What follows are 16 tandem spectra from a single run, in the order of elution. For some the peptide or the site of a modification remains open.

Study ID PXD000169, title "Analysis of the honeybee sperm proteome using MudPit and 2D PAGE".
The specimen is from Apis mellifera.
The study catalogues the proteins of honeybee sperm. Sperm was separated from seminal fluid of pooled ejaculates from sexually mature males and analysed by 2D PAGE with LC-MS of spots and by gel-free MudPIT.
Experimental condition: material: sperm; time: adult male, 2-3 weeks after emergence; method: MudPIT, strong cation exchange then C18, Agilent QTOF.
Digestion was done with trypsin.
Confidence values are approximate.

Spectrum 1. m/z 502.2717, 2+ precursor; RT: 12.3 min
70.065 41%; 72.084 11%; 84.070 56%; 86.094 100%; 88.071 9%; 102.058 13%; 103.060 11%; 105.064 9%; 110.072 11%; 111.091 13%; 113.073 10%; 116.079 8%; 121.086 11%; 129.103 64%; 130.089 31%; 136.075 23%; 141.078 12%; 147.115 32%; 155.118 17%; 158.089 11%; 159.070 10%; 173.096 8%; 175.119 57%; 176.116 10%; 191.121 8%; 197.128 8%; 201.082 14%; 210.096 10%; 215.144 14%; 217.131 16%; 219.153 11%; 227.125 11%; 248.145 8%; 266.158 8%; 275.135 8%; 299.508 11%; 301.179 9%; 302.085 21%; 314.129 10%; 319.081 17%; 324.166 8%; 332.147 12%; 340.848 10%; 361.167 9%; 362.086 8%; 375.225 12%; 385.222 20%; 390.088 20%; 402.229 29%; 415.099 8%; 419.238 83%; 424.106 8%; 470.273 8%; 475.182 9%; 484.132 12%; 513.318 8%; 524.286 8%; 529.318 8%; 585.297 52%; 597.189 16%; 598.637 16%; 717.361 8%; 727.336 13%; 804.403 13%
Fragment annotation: y1 +R = 175.119, y3 +PF = 419.238, y6++ +IRD = 402.229, b2 +AE = 201.082, b4 +IR = 470.273, b5 +D = 585.297, y1-NH3 = 158.089, b4-NH3++ = 227.125, a2 = 173.096, int. IRD = 385.222, imm P = 70.065, imm L/I = 86.094, imm E = 102.058
Suggested sequence: AEIRDPFR [near certain, 98%]
Theoretical neutral mass: 1002.5247 Da; Bonds covered: 4 of 7; Peptide ends: one end was not made by the enzyme; Residues whose order the peaks leave open: A1-E2, I3-R4, P6-F7

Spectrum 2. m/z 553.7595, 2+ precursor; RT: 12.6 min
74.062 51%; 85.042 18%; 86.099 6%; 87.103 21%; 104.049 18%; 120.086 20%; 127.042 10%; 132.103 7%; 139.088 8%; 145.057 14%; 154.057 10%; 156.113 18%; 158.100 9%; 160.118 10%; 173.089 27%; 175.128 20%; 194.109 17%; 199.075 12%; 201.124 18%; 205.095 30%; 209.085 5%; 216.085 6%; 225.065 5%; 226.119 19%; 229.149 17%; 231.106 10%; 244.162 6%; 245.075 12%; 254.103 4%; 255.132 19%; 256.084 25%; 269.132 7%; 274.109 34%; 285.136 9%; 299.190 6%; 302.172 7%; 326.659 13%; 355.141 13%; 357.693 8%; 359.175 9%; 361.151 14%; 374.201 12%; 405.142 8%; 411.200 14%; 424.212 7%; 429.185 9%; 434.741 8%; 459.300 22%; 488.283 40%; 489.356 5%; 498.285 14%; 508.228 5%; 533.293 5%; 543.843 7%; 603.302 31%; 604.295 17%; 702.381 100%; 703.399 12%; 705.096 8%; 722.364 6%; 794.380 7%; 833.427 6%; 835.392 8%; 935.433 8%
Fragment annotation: y4 = 488.283, y5 +D = 603.302, y6 +V = 702.381, y7 +M = 833.427, b3 +GDT = 274.109, b4 +M = 405.142, b3-H2O = 256.084, a2 = 145.057, imm T = 74.062, imm L/I = 86.099, y5 13C = 604.295
Suggested sequence: GDTMVDLAER [very likely, 85%]
Theoretical neutral mass: 1105.5074 Da; Bonds covered: 4 of 9; Peptide ends: one end was not made by the enzyme; Residues whose order the peaks leave open: G1-T3, L7-R10

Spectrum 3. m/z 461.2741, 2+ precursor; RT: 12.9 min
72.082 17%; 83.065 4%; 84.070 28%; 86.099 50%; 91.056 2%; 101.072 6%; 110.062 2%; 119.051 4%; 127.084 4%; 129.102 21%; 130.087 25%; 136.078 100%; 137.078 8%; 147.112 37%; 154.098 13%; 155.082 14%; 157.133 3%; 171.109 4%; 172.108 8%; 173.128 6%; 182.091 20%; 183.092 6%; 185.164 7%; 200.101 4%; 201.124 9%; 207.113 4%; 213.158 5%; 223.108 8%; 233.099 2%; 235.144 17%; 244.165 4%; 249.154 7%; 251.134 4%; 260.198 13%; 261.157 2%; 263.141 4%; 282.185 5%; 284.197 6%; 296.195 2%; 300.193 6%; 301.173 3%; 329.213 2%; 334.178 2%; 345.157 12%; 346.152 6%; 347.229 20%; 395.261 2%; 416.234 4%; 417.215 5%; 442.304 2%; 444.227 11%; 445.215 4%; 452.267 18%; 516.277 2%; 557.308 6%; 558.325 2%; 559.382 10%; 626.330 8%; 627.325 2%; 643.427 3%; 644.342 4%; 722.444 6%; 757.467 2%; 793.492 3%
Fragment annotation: y1 +K = 147.112, y2 +I = 260.198, y3 +S = 347.229, y5 +VL = 559.382, y6 +Y = 722.444, y7 +A = 793.492, b2 +QA = 200.101, y1-H2O = 129.102, y1-NH3 = 130.087, y3-H2O = 329.213, y4-H2O = 442.304, b2-H2O = 182.091, b3-H2O = 345.157, b4-H2O = 444.227, b4-NH3 = 445.215, b5-H2O = 557.308, b6-H2O = 644.342, a1 = 101.072, a2 = 172.108, prec-H2O++ = 452.267, int. LS-CO = 173.128, int. VL-CO = 185.164, int. LS = 201.124, int. VL = 213.158, int. YV-CO = 235.144, int. YV = 263.141, int. VLS-H2O = 282.185, int. VLS = 300.193, int. AYV = 334.178, imm V = 72.082, imm Y = 136.078, b2-H2O 13C = 183.092
Suggested sequence: QAYVLSIK [near certain, 99%]
Theoretical neutral mass: 920.5331 Da; Bonds covered: 6 of 7; Peptide ends: one end was not made by the enzyme; Residues whose order the peaks leave open: V4-L5

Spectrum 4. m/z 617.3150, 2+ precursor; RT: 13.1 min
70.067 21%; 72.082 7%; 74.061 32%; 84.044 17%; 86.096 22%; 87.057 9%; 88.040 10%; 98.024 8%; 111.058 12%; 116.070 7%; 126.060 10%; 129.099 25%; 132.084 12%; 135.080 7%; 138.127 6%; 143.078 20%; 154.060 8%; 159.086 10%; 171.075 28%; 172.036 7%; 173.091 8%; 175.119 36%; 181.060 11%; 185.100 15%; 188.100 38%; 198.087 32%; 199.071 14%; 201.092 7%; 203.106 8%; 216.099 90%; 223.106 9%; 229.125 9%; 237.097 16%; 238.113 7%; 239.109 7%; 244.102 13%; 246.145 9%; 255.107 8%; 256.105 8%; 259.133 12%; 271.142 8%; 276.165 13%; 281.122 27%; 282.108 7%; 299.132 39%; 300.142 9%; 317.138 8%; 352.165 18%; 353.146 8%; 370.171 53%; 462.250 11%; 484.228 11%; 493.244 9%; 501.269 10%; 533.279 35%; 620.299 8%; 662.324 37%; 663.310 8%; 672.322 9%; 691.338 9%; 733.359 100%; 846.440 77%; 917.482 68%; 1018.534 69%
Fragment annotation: y1 +R = 175.119, y2 +T = 276.165, y3 +W = 462.250, y4 +A = 533.279, y5 +E = 662.324, y6 +A = 733.359, y7 +I = 846.440, y8 +A = 917.482, y9 +T = 1018.534, b2 +NT = 216.099, b3 +T = 317.138, b5 +AI = 501.269, y2-NH3 = 259.133, b2-H2O = 198.087, b2-NH3 = 199.071, b3-H2O = 299.132, b4-H2O = 370.171, b5-NH3 = 484.228, a1 = 87.057, a2 = 188.100, int. TA = 173.091, int. TT = 203.106, imm T = 74.061, imm E-H2O = 84.044, imm L/I = 86.096
Suggested sequence: NTTAIAEAWTR [near certain, 99%]
Theoretical neutral mass: 1232.6149 Da; Bonds covered: 9 of 10; Peptide ends: one end was not made by the enzyme; Residues whose order the peaks leave open: N1-T2

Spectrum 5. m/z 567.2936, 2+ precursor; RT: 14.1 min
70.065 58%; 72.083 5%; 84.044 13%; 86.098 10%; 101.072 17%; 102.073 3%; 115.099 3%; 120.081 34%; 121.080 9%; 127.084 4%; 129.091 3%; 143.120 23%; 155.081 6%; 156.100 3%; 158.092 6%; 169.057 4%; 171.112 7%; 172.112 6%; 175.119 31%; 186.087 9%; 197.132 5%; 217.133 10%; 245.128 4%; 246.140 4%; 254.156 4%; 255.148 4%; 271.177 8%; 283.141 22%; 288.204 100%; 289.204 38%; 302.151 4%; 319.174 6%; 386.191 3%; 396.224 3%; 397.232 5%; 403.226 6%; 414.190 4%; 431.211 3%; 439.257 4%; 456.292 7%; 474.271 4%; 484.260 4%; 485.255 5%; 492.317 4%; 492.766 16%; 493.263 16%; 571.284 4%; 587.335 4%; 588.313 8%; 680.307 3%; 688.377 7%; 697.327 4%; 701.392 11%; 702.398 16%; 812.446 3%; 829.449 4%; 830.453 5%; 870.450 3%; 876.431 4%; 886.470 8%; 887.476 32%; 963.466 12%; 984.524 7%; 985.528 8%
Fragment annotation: y1 +R = 175.119, y4 +PLA = 456.292, y5 +M = 587.335, y6 +T = 688.377, y8 +GM = 876.431, y9 +S = 963.466, b2 +AV = 171.112, y1-NH3 = 158.092, y4-NH3 = 439.257, a2 = 143.120, imm P = 70.065, imm V = 72.083, imm L/I = 86.098
Suggested sequence: AVSGMTMPLAR [very likely, 90%]
Theoretical neutral mass: 1132.5733 Da; Bonds covered: 6 of 10; Peptide ends: one end was not made by the enzyme; Residues whose order the peaks leave open: A1-V2, G4-M5, P8-A10

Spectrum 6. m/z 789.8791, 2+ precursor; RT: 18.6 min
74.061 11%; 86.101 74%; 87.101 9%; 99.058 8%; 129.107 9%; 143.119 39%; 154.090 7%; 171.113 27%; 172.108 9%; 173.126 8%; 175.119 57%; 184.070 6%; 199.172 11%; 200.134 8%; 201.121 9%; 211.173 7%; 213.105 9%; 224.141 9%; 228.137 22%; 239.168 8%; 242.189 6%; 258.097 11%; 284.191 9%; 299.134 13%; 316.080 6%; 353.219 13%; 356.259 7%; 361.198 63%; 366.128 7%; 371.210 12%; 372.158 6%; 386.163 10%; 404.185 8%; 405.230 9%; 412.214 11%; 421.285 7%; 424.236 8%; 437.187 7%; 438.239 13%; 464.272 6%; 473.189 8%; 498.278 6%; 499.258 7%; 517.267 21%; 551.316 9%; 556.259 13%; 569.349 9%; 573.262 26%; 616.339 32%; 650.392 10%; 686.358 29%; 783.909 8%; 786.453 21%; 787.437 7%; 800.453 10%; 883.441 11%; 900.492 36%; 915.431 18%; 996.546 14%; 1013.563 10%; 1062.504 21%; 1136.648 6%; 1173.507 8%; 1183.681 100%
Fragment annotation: y1 +R = 175.119, y2 +W = 361.198, y4 +PD = 573.262, y5 +L = 686.358, y7 +ND = 915.431, y8 +F = 1062.504, b2 +IS = 201.121, b5 +STQ = 517.267, y4-NH3 = 556.259, y9-NH3 = 1173.507, b5-H2O = 499.258, a2 = 173.126, imm T = 74.061
Suggested sequence: ISSTQFNDLPDWR [near certain, 99%]
Theoretical neutral mass: 1577.7474 Da; Bonds covered: 7 of 12; Peptide ends: one end was not made by the enzyme; Residues whose order the peaks leave open: I1-S2, S3-Q5, N7-D8, P10-D11

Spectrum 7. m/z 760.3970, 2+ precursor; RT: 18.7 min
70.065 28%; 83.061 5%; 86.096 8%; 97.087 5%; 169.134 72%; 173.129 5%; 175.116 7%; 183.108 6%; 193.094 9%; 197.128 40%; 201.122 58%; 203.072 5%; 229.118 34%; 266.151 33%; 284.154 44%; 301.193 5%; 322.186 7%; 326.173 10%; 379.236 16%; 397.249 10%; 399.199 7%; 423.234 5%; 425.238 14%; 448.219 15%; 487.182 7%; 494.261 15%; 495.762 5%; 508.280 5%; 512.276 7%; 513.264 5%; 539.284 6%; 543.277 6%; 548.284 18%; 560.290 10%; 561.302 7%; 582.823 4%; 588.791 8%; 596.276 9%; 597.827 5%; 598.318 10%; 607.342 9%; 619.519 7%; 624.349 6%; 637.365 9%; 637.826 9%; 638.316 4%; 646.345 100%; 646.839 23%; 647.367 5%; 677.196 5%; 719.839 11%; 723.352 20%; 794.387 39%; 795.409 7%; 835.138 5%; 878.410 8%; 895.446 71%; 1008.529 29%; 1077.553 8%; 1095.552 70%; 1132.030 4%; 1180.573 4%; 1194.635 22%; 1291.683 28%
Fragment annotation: y1 +R = 175.116, y2 +F = 322.186, y3 +T = 423.234, y4 +H = 560.290, y5 +Y = 723.352, y6 +A = 794.387, y7 +T = 895.446, y7++ = 448.219, y8 +I = 1008.529, y9 +S = 1095.552, y9++ = 548.284, y10 +V = 1194.635, y10++ = 597.827, y11 +P = 1291.683, y11++ = 646.345, b2 +DL = 229.118, b3 +P = 326.173, b4 +V = 425.238, b5 +S = 512.276, y4-NH3 = 543.277, y7-NH3 = 878.410, y8-H2O++ = 495.762, y9-H2O = 1077.553, y9-H2O++ = 539.284, y11-NH3++ = 637.826, b5-H2O = 494.261, b6-H2O = 607.342, b11-H2O = 1180.573, a2 = 201.122, a4 = 397.249, int. PV-CO = 169.134, int. PV = 197.128, imm P = 70.065, imm L/I = 86.096, y4 13C = 561.302, y11++ 13C = 646.839
Suggested sequence: DLPVSITAYHTFR [near certain, 99%]
Theoretical neutral mass: 1518.7831 Da; Bonds covered: 11 of 12; Peptide ends: one end was not made by the enzyme; Residues whose order the peaks leave open: D1-L2

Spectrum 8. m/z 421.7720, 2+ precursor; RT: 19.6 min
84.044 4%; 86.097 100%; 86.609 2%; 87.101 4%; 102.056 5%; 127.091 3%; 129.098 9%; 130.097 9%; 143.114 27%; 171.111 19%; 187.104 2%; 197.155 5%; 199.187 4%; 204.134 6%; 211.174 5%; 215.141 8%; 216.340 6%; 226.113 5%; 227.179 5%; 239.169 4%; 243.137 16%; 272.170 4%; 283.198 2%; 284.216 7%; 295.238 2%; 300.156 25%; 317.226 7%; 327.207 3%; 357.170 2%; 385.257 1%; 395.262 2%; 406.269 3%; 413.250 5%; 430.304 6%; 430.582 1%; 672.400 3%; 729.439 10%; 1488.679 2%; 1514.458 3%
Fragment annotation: y2 +GK = 204.134, y3 +L = 317.226, y4 +L = 430.304, y7 +GLE = 729.439, b2 +IG = 171.111, b4 +LE = 413.250, y2-NH3 = 187.104, a2 = 143.114, int. LE-CO = 215.141, int. LL = 227.179, int. LE = 243.137, int. GLE = 300.156, imm E-H2O = 84.044, imm L/I = 86.097, imm E = 102.056, imm L/I 13C = 87.101
Suggested sequence: IGLELLGK [near certain, 99%]
Theoretical neutral mass: 841.5273 Da; Bonds covered: 5 of 7; Residues whose order the peaks leave open: L3-E4, G7-K8

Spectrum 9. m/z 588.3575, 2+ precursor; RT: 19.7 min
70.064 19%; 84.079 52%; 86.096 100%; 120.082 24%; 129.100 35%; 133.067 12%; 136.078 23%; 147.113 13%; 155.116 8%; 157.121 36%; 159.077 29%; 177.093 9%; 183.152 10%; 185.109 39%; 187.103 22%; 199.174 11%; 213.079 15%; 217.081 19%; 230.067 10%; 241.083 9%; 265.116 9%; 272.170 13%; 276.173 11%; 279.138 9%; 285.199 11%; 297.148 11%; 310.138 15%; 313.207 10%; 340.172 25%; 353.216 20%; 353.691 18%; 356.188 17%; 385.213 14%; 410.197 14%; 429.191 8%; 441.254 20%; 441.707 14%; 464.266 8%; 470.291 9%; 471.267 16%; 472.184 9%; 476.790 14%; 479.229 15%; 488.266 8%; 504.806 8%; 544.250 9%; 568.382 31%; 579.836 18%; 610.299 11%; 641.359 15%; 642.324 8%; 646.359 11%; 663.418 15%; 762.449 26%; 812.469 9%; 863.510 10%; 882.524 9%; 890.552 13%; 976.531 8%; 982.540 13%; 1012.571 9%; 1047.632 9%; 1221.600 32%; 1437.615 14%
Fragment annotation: y1 +K = 147.113, y7++ = 353.216, y8 +G = 762.449, y9 +T = 863.510, y11 +AL = 1047.632, b10 = 882.524, y1-H2O = 129.100, y2-H2O = 276.173, b11-NH3 = 1012.571, prec-NH3++ = 579.836, imm K-NH3 = 84.079, imm L/I = 86.096, imm F = 120.082
Suggested sequence: KALTGGIAGLFK [very likely, 90%]
Theoretical neutral mass: 1174.7074 Da; Bonds covered: 6 of 11; Peptide ends: one end was not made by the enzyme; Residues whose order the peaks leave open: A2-L3, G6-L10

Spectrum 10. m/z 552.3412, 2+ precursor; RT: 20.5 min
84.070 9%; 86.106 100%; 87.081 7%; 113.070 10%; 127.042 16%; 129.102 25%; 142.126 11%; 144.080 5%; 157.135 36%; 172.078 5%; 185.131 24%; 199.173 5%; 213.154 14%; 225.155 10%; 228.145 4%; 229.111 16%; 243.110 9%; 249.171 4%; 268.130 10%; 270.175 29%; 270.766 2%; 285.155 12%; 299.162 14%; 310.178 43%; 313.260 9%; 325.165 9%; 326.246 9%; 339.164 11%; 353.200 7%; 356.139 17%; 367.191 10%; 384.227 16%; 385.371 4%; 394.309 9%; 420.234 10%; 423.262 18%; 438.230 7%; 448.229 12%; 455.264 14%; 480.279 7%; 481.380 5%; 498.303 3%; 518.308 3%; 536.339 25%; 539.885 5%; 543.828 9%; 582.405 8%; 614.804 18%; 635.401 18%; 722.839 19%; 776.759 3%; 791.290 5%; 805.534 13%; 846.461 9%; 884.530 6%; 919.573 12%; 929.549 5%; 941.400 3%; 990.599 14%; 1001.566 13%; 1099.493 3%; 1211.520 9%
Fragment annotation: y2 +YK = 310.178, y3 +L = 423.262, y4 +L = 536.339, y5 +V = 635.401, y7 +GI = 805.534, y8 +N = 919.573, y9 +A = 990.599, b2 +LA = 185.131, b3 +N = 299.162, y1-H2O = 129.102, b4-NH3 = 339.164, a2 = 157.135, prec-NH3++ = 543.828, int. ANG = 243.110, int. NGI = 285.155, int. IVL = 326.246, int. NGIV = 384.227
Suggested sequence: LANGIVLLYK [near certain, 99%]
Theoretical neutral mass: 1102.6750 Da; Bonds covered: 7 of 9; Peptide ends: one end was not made by the enzyme; Residues whose order the peaks leave open: G4-I5, Y9-K10

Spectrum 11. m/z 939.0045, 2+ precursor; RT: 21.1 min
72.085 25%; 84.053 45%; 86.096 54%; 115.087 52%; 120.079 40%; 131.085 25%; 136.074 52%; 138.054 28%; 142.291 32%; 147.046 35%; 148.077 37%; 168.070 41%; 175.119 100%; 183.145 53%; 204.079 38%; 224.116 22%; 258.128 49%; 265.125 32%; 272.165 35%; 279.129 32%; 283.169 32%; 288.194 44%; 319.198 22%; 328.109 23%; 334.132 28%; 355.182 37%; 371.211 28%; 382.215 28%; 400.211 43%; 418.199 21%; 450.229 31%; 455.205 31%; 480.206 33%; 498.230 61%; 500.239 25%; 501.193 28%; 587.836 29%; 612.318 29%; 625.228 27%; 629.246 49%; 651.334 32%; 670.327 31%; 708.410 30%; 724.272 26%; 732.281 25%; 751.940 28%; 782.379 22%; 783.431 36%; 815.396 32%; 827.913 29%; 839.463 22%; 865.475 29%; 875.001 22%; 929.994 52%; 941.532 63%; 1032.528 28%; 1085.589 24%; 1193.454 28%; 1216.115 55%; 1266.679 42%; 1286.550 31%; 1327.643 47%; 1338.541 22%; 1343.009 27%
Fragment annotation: y1 +R = 175.119, y2 +P = 272.165, y8 = 941.532, y11 +PID = 1266.679, b4 = 498.230, y6-NH3 = 708.410, y15-H2O++ = 865.475, b4-H2O = 480.206, prec-H2O++ = 929.994, int. PDIPID = 651.334, imm L/I = 86.096
Suggested sequence: ERPDIPIDTDNIIIPR [likely, 80%]

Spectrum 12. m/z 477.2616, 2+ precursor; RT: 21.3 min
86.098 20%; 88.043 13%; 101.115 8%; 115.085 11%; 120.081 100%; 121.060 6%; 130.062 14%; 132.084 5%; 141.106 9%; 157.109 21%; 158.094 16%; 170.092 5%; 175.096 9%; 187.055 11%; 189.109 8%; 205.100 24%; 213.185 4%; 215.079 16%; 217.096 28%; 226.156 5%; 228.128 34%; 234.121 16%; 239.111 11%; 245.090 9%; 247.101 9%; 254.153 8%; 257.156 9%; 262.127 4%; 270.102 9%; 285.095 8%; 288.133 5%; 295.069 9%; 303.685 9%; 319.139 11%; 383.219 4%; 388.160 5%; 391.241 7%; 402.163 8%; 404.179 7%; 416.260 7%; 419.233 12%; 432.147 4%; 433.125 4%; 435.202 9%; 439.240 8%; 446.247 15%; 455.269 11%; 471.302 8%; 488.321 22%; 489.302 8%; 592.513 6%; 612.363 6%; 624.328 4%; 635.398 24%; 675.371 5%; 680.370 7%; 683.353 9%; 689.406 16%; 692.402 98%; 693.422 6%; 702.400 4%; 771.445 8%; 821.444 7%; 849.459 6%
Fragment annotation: y4 = 488.321, y5 +F = 635.398, y6 +G = 692.402, b2 +NF = 262.127, b3 +G = 319.139, y1-H2O = 157.109, y1-NH3 = 158.094, y2-NH3 = 257.156, y4-NH3 = 471.302, y6-NH3 = 675.371, y7-H2O = 821.444, b2-NH3 = 245.090, a2 = 234.121, int. FG = 205.100, int. GFTL = 419.233, imm L/I = 86.098, imm F = 120.081
Suggested sequence: NFGFTLVR [likely, 65%]

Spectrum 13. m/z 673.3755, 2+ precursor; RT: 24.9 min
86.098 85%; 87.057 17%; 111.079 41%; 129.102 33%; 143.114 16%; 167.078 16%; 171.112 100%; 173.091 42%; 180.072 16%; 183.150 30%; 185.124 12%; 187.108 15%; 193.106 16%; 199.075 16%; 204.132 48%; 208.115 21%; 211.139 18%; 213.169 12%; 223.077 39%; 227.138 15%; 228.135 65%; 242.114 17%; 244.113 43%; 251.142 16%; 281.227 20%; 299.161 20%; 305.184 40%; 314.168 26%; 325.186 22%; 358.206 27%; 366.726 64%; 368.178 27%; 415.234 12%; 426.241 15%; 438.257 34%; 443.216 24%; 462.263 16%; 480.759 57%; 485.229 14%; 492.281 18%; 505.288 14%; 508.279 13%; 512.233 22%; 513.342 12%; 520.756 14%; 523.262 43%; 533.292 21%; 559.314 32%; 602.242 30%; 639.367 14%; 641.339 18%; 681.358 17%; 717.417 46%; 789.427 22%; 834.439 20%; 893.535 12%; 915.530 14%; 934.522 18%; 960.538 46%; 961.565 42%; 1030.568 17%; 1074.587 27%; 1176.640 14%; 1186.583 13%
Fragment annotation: y2 +GK = 204.132, y3 +T = 305.184, y9 = 960.538, y10 +N = 1074.587, b2 +AV = 171.112, y1-H2O = 129.102, y2-NH3 = 187.108, y4-H2O = 358.206, y5-H2O = 505.288, a2 = 143.114, int. NPL = 325.186, imm L/I = 86.098, imm N = 87.057
Suggested sequence: AVTNPLNLFATGK [very likely, 90%]
Theoretical neutral mass: 1344.7402 Da; Bonds covered: 5 of 12; Peptide ends: one end was not made by the enzyme; Residues whose order the peaks leave open: A1-V2, P5-A10, G12-K13

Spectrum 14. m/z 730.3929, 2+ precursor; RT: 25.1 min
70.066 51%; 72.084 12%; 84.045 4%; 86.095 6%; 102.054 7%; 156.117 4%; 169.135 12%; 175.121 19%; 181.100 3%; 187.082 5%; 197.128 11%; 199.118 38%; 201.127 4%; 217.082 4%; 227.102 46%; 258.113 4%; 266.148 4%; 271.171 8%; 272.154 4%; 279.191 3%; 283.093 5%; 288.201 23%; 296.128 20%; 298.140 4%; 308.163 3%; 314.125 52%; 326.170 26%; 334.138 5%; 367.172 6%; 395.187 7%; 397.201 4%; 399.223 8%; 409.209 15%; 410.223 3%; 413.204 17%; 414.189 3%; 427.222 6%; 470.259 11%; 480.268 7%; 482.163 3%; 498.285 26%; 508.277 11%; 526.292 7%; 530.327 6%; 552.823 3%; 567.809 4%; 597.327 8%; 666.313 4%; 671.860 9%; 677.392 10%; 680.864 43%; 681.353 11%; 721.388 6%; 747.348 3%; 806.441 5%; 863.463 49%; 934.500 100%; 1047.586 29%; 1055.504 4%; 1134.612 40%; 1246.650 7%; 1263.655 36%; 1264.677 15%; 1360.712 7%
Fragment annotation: y1 +R = 175.121, y2 +L = 288.201, y4 +LE = 530.327, y5 +F = 677.392, y6 +E = 806.441, y7 +G = 863.463, y8 +A = 934.500, y9 +I = 1047.586, y10 +S = 1134.612, y10++ = 567.809, y11 +E = 1263.655, y12 +P = 1360.712, y12++ = 680.864, b2 +VP = 197.128, b3 +E = 326.170, b4 +S = 413.204, b5 +I = 526.292, b6 +A = 597.327, y2-NH3 = 271.171, y11-NH3 = 1246.650, y12-H2O++ = 671.860, b3-H2O = 308.163, b4-H2O = 395.187, b5-H2O = 508.277, a2 = 169.135, a5 = 498.285, prec-H2O++ = 721.388, int. SI = 201.127, int. ES = 217.082, int. PE = 227.102, int. AGE = 258.113, int. GEF = 334.138, int. PESI = 427.222, imm P = 70.066, imm V = 72.084, imm E-H2O = 84.045, imm L/I = 86.095, imm E = 102.054, y11 13C = 1264.677
Suggested sequence: VPESIAGEFLELR [near certain, 99%]
Theoretical neutral mass: 1458.7718 Da; Bonds covered: 11 of 12; Peptide ends: one end was not made by the enzyme; Residues whose order the peaks leave open: L10-E11

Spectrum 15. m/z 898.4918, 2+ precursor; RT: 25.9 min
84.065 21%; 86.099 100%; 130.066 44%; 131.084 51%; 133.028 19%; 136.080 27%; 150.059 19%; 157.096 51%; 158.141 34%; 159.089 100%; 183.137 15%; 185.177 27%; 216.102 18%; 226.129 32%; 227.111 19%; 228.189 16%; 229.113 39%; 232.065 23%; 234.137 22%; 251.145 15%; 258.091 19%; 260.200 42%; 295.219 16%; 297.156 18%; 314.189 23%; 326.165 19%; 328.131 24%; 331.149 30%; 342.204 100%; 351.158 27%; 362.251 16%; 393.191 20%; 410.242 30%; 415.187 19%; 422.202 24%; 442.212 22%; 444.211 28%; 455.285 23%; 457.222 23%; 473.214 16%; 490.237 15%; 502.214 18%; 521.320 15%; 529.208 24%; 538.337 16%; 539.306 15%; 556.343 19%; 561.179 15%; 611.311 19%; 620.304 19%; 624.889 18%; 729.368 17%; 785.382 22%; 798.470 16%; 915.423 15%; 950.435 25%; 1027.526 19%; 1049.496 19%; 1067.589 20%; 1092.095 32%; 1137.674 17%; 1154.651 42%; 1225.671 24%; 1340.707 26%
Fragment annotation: y2 +LK = 260.200, y5 +PQA = 556.343, y7 +QN = 798.470, y10 +GLV = 1067.589, y11 +S = 1154.651, y12 +A = 1225.671, y13 +D = 1340.707, b2 +ID = 229.113, b3 +L = 342.204, b4 +L = 455.285, b8 = 785.382, y5-NH3 = 539.306, int. PQA = 297.156, int. PQAL = 410.242, int. DLLD = 457.222, imm L/I = 86.099
Suggested sequence: IDLLDASGLVQNPQALK at M+1 [likely, 65%]

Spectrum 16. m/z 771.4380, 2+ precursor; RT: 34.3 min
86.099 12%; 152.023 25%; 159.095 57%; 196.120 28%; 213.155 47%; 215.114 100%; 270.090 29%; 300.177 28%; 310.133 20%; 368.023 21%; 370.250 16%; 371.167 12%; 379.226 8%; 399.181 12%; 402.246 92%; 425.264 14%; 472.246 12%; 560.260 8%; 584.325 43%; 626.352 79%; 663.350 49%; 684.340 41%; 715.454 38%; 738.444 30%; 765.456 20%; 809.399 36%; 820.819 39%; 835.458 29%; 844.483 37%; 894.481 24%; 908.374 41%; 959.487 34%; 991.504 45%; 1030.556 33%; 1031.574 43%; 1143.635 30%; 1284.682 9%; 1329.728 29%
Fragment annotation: y4 = 402.246, y7 +VLT = 715.454, y8 +E = 844.483, y9 +D = 959.487, y10 +A = 1030.556, y11 +I = 1143.635, y12 +W = 1329.728, b2 +VL = 213.155, y2-NH3 = 215.114, b7-H2O = 809.399, imm L/I = 86.099
Suggested sequence: VLWIADEVLTGLGR [near certain, 99%]
Theoretical neutral mass: 1540.8613 Da; Bonds covered: 7 of 13; Peptide ends: one end was not made by the enzyme; Residues whose order the peaks leave open: V1-L2, V8-T10, G11-R14